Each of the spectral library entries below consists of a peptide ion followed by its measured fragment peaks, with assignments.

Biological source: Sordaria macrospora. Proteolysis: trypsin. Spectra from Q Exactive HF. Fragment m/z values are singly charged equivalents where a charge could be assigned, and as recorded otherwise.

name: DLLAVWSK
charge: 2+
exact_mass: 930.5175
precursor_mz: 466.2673
peaks:
  70.0659: 5
  72.0814: 4  # immonium V
  84.0447: 1
  84.0812: 6  # immonium K-NH3
  86.0970: 46  # immonium L/I
  88.0398: 3  # a1
  102.0553: 1
  120.0810: 46
  120.0908: 1
  129.1025: 10  # y1-H2O
  130.0868: 5  # y1-NH3
  136.0756: 3
  138.0917: 1
  141.1016: 3
  143.1182: 6  # int AV-CO
  147.1132: 12  # y1
  156.1016: 3
  157.1333: 3  # int LA-CO
  159.0915: 11  # immonium W
  171.1126: 4  # int AV
  173.1280: 3
  175.1191: 3
  177.1023: 51
  183.1133: 6
  185.1285: 6  # int LA
  199.1802: 3  # int LL-CO
  201.1235: 100  # a2
  205.0970: 9
  216.1337: 1  # y2-H2O
  227.1756: 1  # int LL
  229.1184: 32  # b2
  234.1450: 18  # y2
  249.1597: 1
  262.0870: 1
  262.1132: 2
  262.1428: 10
  267.1483: 3
  273.1583: 2
  277.1547: 2
  284.1964: 5  # int LAV
  286.1551: 1  # int VW
  318.1809: 8
  342.1997: 5  # b3
  357.1928: 3  # int AVW
  402.2136: 1  # y3-H2O
  403.1957: 2  # y3-NH3
  409.2086: 9
  410.1696: 4
  420.2244: 27  # y3
  444.2235: 1  # int AVWS
  470.2714: 3
  519.2930: 14  # y4
  556.2781: 16
  590.3308: 29  # y5
  703.4139: 28  # y6
  726.3819: 19
Conf.: 0.99

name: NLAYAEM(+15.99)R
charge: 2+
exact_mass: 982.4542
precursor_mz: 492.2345
peaks:
  70.0659: 11
  72.0817: 9
  84.0818: 8
  86.0971: 35  # immonium L/I
  87.0557: 5  # a1
  88.0402: 12
  91.0417: 2
  101.3623: 1
  110.0720: 3
  129.1022: 12
  136.0757: 12  # immonium Y
  137.7440: 1
  138.0918: 2
  141.1026: 3
  147.1129: 2
  155.1186: 14
  157.1341: 3  # int LA-CO
  164.6352: 1
  175.1198: 8  # y1
  183.1133: 22
  185.1293: 2  # int LA
  197.1284: 2
  200.1397: 100  # a2
  207.1136: 3  # int AY-CO
  211.1084: 9  # b2-NH3
  214.1562: 6
  226.1557: 2
  228.1347: 42  # b2
  235.1086: 2  # int AY
  237.1249: 2
  240.1339: 11
  241.1337: 2
  258.1577: 12  # y2-CH4SO
  265.1203: 2
  281.1613: 2  # b3-H2O
  282.1443: 6  # b3-NH3
  299.1714: 17  # b3
  306.1412: 2
  322.1550: 6  # y2
  343.1552: 2  # y5++
  358.1790: 2
  371.6770: 2
  387.2018: 5  # y3-CH4SO
  414.2033: 7
  440.2072: 2
  451.1984: 5  # y3
  458.2354: 16  # y4-CH4SO
  522.2339: 18  # y4
  571.3580: 3
  621.3005: 45  # y5-CH4SO
  664.3083: 2
  678.3431: 3
  685.2984: 26  # y5
  692.3383: 81  # y6-CH4SO
  742.3372: 5
  756.3357: 32  # y6
  815.4023: 8
  879.4019: 3
Conf.: 0.99

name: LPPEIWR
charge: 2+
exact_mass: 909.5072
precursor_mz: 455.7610
peaks:
  70.0659: 63  # immonium P
  72.0814: 9
  74.0606: 2
  84.0454: 2  # immonium E-H2O
  84.0815: 5
  86.0971: 50  # immonium L/I
  98.0606: 4
  101.0713: 2
  102.0553: 2  # immonium E
  110.0719: 7
  120.0812: 15
  126.0553: 4
  129.1023: 6
  130.0865: 2
  136.0759: 9
  141.1024: 1
  143.1177: 1
  147.1129: 4
  157.1339: 1
  158.0924: 1  # y1-NH3
  159.0925: 2  # immonium W
  166.0611: 1
  166.0861: 2
  173.1283: 1
  175.1191: 12  # y1
  178.8866: 1
  183.1158: 1
  183.1496: 33  # a2
  195.1125: 1  # int PP
  197.1277: 1
  199.1087: 1  # int PE-CO
  199.1806: 4
  207.1133: 7
  211.1446: 9  # b2
  215.1393: 1  # int EI-CO
  219.1134: 2
  227.1029: 4  # int PE
  233.1652: 6
  243.1350: 1  # int EI
  249.1615: 2
  261.1599: 2
  291.9381: 1
  305.0737: 2
  340.1900: 2  # int PEI
  344.1685: 2  # y2-NH3
  350.2043: 1
  352.9689: 1
  357.2222: 1
  361.1982: 1  # y2
  466.2400: 1
  474.2829: 9  # y3
  522.4373: 1
  537.2806: 2
  546.7538: 1
  565.3051: 1
  603.3272: 7  # y4
  633.3768: 1
  650.3613: 6
  678.3869: 1
  683.3472: 2  # y5-NH3
  699.3918: 5
  700.3799: 100  # y5
  797.4303: 57  # y6
Conf.: 0.99